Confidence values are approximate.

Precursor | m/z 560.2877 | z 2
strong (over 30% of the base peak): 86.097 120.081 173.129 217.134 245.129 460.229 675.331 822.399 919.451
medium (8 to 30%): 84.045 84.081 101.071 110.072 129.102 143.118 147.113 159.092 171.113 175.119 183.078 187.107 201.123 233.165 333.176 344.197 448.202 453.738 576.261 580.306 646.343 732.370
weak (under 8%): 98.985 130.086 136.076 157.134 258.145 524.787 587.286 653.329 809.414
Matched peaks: [(147.113, "y(1) +K"), (333.176, "y(3) +GE"), (448.202, "y(4) +D"), (576.261, "y(5) +Q"), (675.331, "y(6) +V"), (822.399, "y(7) +F"), (919.451, "y(8) +P"), (460.229, "y(8)(2+)"), (201.123, "b(2) +TV"), (129.102, "y(1)-H2O"), (130.086, "y(1)-NH3"), (258.145, "y(2)-H2O"), (173.129, "a(2)"), (217.134, "PF-CO internal"), (245.129, "PF internal"), (344.197, "VPF internal"), (587.286, "PFVQD internal"), (84.045, "Imm-E-H2O"), (84.081, "Imm-K-NH3"), (101.071, "Imm-Q"), (120.081, "Imm-F")]
Match: TVPFVQDGEK [secure]
Formula: C50H78N12O17; Matched intensity: 70%; Neutral mass: 1118.561 Da; Order taken from the database: T1-V2, G8-E9

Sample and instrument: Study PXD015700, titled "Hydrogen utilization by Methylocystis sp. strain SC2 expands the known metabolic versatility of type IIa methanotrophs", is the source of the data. The sample was taken from Methylocystis hydrogenophila. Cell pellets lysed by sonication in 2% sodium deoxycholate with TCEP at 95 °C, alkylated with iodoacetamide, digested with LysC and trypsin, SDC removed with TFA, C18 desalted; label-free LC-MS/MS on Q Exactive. Sample conditions: strain: SC2; material: cells. Protease for the digest: trypsin. The instrument was Q Exactive.